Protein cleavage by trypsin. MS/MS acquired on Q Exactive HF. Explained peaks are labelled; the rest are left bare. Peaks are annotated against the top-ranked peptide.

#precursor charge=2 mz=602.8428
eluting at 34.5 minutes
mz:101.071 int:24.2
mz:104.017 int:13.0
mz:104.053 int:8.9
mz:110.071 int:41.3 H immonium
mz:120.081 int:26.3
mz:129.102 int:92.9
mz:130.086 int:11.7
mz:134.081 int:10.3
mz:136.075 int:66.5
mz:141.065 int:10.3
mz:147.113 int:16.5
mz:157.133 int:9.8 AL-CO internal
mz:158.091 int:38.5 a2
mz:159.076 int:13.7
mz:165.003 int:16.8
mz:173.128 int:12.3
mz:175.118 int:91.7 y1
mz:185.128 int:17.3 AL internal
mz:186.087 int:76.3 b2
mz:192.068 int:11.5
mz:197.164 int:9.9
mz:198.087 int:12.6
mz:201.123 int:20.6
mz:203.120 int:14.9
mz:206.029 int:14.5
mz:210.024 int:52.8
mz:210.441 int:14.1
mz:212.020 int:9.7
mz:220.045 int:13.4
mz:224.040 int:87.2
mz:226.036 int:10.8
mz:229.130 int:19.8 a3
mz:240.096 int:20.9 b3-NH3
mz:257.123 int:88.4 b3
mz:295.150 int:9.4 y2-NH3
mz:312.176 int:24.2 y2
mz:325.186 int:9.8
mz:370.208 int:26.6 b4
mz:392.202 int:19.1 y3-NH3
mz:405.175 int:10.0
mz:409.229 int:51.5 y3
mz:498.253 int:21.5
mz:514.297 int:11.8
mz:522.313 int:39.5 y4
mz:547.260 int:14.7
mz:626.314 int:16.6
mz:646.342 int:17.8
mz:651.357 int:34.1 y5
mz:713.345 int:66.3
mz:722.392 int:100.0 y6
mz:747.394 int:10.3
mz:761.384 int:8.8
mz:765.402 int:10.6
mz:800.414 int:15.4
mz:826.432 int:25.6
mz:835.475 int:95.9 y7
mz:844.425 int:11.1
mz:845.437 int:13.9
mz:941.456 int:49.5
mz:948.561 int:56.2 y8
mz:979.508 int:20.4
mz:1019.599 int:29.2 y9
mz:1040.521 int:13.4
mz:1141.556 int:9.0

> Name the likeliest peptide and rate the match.
NAALLAEIPHR
ID confidence: confident

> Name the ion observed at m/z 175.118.
At m/z 175.118: y1, corresponding to the last residue (R), charge 1+.